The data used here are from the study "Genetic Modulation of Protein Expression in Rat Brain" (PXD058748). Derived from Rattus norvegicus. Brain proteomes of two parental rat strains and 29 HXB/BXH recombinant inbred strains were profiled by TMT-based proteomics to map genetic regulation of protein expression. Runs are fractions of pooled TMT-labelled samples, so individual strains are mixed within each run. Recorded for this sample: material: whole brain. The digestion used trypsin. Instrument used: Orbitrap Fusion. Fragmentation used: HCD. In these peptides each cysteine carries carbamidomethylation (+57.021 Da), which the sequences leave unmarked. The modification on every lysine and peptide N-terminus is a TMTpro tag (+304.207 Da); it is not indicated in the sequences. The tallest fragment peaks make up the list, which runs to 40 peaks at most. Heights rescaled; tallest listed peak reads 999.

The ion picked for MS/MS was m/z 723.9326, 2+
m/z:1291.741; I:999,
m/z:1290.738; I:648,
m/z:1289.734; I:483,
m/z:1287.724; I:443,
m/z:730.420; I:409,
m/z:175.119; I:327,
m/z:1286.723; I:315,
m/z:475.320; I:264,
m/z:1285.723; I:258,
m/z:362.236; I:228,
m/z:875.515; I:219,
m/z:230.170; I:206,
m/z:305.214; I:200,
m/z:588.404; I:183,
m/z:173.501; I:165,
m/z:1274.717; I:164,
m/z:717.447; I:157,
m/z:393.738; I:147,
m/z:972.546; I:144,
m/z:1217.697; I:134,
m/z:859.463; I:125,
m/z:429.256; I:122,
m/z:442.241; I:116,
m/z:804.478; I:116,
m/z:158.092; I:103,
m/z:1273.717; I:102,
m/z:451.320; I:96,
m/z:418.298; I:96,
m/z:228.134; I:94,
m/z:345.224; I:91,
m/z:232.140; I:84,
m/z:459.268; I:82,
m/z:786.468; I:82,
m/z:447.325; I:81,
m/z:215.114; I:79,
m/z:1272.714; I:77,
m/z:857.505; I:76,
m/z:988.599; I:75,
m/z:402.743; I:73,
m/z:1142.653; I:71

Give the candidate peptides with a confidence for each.
GLIESALNLGR
Probability: 99%
Not ruled out: nothing close

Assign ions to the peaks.
158.092  y1-NH3
175.119  y1
215.114  y2-NH3
232.140  y2
305.214  tag ion
345.224  y3
362.236  b1
442.241  y4-NH3
447.325  a2
459.268  y4
475.320  b2
588.404  b3
717.447  b4
730.420  y7
786.468  b5-H2O
804.478  b5
857.505  b6-H2O
859.463  y8
875.515  b6
972.546  y9
988.599  b7

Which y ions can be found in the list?
y1, y2, y3, y4, y7, y8 and y9.

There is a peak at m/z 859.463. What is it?
Peak at m/z 859.463, assigned y8: the last 8 residues (ESALNLGR), charge 1+.